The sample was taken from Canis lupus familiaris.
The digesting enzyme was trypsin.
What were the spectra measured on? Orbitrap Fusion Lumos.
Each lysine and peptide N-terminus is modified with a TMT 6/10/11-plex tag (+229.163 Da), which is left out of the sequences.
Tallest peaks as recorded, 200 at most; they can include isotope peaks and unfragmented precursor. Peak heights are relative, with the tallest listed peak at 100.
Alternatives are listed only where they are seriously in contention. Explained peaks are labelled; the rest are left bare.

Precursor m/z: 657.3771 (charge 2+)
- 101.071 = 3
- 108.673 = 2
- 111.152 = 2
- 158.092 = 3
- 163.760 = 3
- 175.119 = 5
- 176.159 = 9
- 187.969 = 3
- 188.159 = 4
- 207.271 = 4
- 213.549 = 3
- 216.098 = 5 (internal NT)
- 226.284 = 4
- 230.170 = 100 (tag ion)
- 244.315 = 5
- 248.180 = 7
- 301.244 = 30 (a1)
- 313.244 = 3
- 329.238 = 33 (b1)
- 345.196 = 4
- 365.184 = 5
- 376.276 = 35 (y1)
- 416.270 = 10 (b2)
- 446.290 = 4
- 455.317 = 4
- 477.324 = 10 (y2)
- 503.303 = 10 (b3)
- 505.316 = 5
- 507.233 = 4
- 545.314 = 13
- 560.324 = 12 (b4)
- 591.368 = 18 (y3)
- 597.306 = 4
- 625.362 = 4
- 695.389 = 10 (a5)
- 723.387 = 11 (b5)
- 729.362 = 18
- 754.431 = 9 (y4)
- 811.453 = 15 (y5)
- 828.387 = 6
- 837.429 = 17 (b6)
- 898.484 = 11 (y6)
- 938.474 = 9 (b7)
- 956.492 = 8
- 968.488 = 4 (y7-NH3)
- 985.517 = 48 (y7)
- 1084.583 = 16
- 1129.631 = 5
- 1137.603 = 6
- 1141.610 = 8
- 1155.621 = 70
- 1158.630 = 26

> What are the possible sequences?
VSSGYNTK
Confidence: 99%